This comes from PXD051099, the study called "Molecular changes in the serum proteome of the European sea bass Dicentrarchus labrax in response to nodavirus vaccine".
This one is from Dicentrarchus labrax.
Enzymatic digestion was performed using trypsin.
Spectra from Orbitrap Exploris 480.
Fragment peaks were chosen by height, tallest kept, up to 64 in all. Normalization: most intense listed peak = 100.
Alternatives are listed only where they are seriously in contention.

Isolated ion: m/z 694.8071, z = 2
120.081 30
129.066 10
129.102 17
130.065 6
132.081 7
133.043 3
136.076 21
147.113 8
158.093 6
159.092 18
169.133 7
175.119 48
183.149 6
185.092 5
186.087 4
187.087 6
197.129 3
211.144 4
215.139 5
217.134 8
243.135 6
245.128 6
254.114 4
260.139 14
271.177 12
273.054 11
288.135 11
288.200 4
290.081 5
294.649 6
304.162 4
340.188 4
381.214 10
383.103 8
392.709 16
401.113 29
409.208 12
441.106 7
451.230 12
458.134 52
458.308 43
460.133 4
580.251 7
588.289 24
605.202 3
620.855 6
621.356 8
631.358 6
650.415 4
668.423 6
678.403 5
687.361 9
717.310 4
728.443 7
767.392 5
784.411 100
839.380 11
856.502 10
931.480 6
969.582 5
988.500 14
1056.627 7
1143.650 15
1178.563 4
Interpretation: C[Pyro-carbamidomethyl]EQGFPVHFER
Confidence: 0.75
Competing matches: other 0.25
Fragment ions:
120.081  F immonium
158.093  y1-17
169.133  int. PV-28
175.119  y1
186.087  int. QG
197.129  int. PV
217.134  int. FP-28
245.128  int. FP
273.054  b2
304.162  y2
383.103  b3-18
392.709  y6^2+
401.113  b3
441.106  b4-17
451.230  y3
458.134  b4
588.289  y4
605.202  b5
687.361  y5
784.411  y6
931.480  y7
988.500  y8